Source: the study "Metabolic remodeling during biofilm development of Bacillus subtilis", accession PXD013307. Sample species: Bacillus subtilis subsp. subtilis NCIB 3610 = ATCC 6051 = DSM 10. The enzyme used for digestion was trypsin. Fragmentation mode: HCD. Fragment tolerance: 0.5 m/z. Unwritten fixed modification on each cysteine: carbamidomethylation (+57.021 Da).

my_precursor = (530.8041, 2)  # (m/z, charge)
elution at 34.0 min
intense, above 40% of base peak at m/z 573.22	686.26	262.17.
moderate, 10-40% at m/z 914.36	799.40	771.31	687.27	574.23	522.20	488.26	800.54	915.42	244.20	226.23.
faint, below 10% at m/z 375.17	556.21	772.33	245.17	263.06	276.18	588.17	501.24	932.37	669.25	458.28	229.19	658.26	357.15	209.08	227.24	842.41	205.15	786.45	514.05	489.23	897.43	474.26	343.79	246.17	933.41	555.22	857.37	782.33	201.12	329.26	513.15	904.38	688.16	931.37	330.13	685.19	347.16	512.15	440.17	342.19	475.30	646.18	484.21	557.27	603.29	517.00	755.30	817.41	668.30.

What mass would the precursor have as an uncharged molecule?
The neutral mass is 1059.594 Da, from (m/z − 1.00728) × 2.

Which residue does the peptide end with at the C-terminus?
K = lysine.

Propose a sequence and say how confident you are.
* RSLTDLIDK (confident, 99%)

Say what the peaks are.
226.23: b2-H2O; 244.20: b2; 262.17: y2; 375.17: y3; 458.28: b4; 488.26: y4; 489.23: y4+i; 555.22: b5-H2O; 556.21: b5-NH3; 557.27: b5-NH3+i; 573.22: b5; 574.23: b5+i; 669.25: b6-NH3; 686.26: b6; 687.27: b6+i; 782.33: b7-NH3; 799.40: b7; 800.54: b7+i; 897.43: b8-NH3; 914.36: b8; 915.42: b8+i

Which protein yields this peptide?
ATP phosphoribosyltransferase regulatory subunit (hisZ, O34459), residues 26 to 34.

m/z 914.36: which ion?
m/z 914.36 is b8: the first 8 residues (RSLTDLID), charge 1+.

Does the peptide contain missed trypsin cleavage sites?
1: after R1.